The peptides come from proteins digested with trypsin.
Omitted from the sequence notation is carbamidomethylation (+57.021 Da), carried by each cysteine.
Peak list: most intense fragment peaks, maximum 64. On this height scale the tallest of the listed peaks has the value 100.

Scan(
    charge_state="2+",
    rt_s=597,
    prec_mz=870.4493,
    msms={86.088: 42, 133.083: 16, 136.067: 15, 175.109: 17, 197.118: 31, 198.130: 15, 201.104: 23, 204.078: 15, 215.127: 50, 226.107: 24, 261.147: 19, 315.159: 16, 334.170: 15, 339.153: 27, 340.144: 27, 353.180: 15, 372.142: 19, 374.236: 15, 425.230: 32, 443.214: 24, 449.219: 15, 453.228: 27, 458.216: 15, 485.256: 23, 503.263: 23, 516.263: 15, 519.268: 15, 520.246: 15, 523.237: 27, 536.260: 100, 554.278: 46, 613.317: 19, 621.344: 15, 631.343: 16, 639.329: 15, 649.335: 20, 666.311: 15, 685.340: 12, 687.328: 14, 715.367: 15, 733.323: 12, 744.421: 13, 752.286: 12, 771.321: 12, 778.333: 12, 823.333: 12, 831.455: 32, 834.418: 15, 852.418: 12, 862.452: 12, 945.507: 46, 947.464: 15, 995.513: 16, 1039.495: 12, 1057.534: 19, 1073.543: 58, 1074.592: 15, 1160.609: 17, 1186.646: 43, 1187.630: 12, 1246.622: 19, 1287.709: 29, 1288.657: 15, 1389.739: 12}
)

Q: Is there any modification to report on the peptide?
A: Yes: cyclisation to pyroglutamate on the N-terminus.

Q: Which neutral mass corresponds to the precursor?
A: Mass (neutral) 1738.884 Da, computed as (m/z − 1.00728) × 2.

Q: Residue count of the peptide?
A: Its length is 15 residues.

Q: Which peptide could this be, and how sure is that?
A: [-17.0265]-QDLLTLQNSLQELNK
Confidence in the match: very strong
Other candidates: n/a

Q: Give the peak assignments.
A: 261.15 [y2]; 315.16 [int(NSL)]; 340.14 [b3]; 374.24 [y3]; 425.23 [a4]; 453.23 [b4]; 458.22 [int(SLQE)]; 485.26 [y4-H2O]; 503.26 [y4]; 536.26 [b5-H2O]; 554.28 [b5]; 613.32 [y5-H2O]; 631.34 [y5]; 649.34 [b6-H2O]; 744.42 [y6]; 831.46 [y7]; 945.51 [y8]; 1073.54 [y9]; 1186.65 [y10]; 1187.63 [y10 isotope]; 1287.71 [y11]

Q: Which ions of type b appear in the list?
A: b3, b4 and b5.

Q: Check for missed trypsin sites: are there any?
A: None present.

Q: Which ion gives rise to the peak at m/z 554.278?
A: m/z 554.278 represents b5, namely the first 5 residues (QDLLT), charge 1+.

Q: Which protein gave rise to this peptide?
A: Nucleotidyl transferase AbiEii/AbiGii toxin family protein (RGC53_06005, A0AAW8XET8, Helicobacter pylori), residues 190 to 204 (other genes whose proteins hold it: 1).